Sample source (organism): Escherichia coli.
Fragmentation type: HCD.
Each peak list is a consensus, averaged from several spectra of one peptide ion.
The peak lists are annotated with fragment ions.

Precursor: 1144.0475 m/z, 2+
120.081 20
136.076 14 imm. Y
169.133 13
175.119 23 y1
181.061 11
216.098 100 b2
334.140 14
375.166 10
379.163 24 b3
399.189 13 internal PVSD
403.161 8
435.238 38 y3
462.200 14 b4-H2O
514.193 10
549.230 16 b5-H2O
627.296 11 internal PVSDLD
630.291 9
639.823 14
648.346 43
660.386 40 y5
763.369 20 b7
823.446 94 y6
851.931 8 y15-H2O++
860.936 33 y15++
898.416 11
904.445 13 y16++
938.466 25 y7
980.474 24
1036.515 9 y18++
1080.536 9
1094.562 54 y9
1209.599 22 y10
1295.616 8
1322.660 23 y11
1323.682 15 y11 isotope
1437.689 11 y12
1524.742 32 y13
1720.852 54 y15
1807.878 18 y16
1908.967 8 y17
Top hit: SQYTSPVSDLDGVDYPKPYR - 99%
PTMs: none; Chemical formula: C102H151N25O35; Calculated mass: 2286.0804 Da; Explained intensity: 78%; Protein match: Protein/nucleic acid deglycase 1 (hchA, P31658); Protein positions: 27-46; Organism: Escherichia coli